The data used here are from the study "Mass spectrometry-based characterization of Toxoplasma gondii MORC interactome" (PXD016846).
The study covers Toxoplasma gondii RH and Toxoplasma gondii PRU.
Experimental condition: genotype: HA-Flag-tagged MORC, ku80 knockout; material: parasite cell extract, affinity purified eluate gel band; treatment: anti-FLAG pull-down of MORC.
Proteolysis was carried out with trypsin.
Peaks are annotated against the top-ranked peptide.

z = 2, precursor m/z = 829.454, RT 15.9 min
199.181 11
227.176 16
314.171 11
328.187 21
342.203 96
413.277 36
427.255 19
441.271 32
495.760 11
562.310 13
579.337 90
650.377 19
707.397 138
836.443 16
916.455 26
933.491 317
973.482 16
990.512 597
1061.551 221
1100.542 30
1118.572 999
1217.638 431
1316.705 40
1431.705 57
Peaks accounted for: y5 = 579.337, y6 +A = 650.377, y7 +G = 707.397, y8 +E = 836.443, y9 +P = 933.491, y10 +G = 990.512, y10++ = 495.760, y11 +A = 1061.551, y12 +G = 1118.572, y13 +V = 1217.638, y14 +V = 1316.705, b2 +IL = 227.176, b3 +D = 342.203, b4 +V = 441.271, y5-NH3 = 562.310, y10-NH3 = 973.482, a2 = 199.181, a4 = 413.277, internal DVV = 314.171, internal LDV = 328.187, internal LDVV = 427.255
Suggested sequence: ILDVVGAGPEGAPAHVR (99%)
Modified residues: none; Calculated monoisotopic mass: 1656.8948 Da; Backbone bonds with an ion: 11 of 16; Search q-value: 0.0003; Protein's organism: Toxoplasma gondii